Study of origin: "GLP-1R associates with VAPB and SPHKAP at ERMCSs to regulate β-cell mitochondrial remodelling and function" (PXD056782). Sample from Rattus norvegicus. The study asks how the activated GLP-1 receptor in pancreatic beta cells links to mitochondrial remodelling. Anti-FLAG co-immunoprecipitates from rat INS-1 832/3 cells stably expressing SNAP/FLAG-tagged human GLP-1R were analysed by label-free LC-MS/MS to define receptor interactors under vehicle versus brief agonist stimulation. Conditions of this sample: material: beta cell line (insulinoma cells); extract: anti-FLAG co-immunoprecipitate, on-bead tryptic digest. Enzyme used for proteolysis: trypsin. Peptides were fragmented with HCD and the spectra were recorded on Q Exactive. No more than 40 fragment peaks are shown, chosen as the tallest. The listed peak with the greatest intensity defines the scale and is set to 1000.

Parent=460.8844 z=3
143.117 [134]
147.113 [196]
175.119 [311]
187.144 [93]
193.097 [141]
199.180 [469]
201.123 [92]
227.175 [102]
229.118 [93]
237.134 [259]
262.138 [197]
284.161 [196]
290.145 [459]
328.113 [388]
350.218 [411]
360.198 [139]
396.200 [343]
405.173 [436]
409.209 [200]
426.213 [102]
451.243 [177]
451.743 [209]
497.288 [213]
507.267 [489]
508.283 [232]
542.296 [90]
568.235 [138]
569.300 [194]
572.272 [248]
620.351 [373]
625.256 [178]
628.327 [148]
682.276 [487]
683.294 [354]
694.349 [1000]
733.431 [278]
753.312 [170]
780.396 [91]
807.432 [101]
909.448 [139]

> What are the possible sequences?
- VHLFMAGGYDDR (prob. 99%)

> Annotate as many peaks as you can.
y1 at 175.12, y2 at 290.15, y3 at 405.17, y4 at 568.24, y5 at 625.26, y6 at 682.28, y7 at 753.31, b2 at 237.13, b3 at 350.22, b4 at 497.29, b5 at 628.33

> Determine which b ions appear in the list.
b2, b3, b4 and b5.

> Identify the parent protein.
Alpha-1,3/1,6-mannosyltransferase ALG2 (Alg2, A6KJG8), residues 262 to 273.